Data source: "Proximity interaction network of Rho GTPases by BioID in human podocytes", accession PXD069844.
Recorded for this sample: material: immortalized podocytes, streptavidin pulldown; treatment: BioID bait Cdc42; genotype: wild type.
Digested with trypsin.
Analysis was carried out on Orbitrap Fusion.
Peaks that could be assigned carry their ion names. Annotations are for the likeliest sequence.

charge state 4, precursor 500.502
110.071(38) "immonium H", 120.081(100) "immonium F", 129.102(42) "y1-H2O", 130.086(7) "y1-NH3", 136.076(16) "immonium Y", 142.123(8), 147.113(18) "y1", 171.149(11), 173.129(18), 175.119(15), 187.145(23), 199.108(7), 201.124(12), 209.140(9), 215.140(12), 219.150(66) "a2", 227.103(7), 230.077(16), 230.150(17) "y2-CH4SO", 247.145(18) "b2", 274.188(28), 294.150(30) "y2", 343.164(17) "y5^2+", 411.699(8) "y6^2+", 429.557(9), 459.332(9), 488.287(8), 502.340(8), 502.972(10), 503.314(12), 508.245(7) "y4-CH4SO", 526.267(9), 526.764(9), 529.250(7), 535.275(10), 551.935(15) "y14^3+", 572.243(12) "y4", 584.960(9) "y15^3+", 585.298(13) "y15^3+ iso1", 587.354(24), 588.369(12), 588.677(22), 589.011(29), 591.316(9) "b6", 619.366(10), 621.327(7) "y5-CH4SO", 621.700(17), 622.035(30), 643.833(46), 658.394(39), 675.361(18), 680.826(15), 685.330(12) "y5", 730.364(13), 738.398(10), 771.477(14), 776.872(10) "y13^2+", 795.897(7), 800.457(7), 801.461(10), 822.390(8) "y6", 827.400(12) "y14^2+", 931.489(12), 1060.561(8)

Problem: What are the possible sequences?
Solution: FVVTGSKDETIHIYDM[+15.9949]K (0.99)
Likely co-fragmented peptide: NDLAVVDVR (2+), giving 175.119 y1 | 230.077 b2 | 274.188 y2 | 488.287 y4 | 587.354 y5 | 658.394 y6 | 771.477 y7